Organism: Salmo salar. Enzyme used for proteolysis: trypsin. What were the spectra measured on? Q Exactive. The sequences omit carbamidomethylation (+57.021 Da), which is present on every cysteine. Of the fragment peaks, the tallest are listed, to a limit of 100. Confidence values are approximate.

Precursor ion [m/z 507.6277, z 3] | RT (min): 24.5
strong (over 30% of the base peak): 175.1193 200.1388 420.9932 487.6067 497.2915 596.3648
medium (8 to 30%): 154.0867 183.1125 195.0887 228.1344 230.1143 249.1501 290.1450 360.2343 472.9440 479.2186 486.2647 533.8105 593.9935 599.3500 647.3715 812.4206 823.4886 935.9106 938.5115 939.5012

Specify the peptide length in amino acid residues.
Number of residues: 13.

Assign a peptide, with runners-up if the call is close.
NLLNKDNIVHGKR 99%

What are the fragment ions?
175.1193 [y(1)]; 195.0887 [HG internal]; 200.1388 [a(2)]; 228.1344 [b(2)]; 249.1501 [y(4)²⁺]; 360.2343 [y(3)]; 497.2915 [y(4)]; 533.8105 [y(9)²⁺]; 596.3648 [y(5)]; 647.3715 [y(11)²⁺]; 812.4206 [b(7)]; 823.4886 [y(7)]; 938.5115 [y(8)]